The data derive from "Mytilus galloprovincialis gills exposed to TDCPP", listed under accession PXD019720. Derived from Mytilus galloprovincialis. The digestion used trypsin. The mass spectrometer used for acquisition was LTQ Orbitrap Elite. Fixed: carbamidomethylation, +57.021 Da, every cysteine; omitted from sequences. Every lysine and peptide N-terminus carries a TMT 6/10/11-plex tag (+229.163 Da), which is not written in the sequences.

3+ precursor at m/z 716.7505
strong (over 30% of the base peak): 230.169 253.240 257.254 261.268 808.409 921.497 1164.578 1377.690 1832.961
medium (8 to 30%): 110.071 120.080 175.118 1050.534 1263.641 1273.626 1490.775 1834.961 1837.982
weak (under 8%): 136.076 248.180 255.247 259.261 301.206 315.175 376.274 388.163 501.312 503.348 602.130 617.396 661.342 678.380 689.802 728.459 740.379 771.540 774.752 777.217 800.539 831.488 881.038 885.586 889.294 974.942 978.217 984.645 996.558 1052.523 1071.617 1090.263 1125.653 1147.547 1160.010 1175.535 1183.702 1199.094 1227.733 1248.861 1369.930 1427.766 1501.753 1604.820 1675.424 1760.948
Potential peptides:
1) AKINVNEIFCNLVR - 0.99
Formula: C90[13C]8H164N24[15N]2O25S
Calculated mass: 2147.2291 Da
Error: +0.3 ppm
Precursor neutral mass: 2147.230 Da
Order not shown by the fragments: N11-V13
Fragment assignments:
* 175.118 = y1
* 501.312 = y4
* 661.342 = y5
* 808.409 = y6
* 921.497 = y7
* 1050.534 = y8
* 1164.578 = y9
* 1263.641 = y10
* 1377.690 = y11
* 1490.775 = y12
* 301.206 = b1
* 771.540 = b3
* 885.586 = b4
* 1227.733 = b7
* 1147.547 = y9-17
* 388.163 = int(CNL)
* 120.080 = imm. F
* 230.169 = whole tag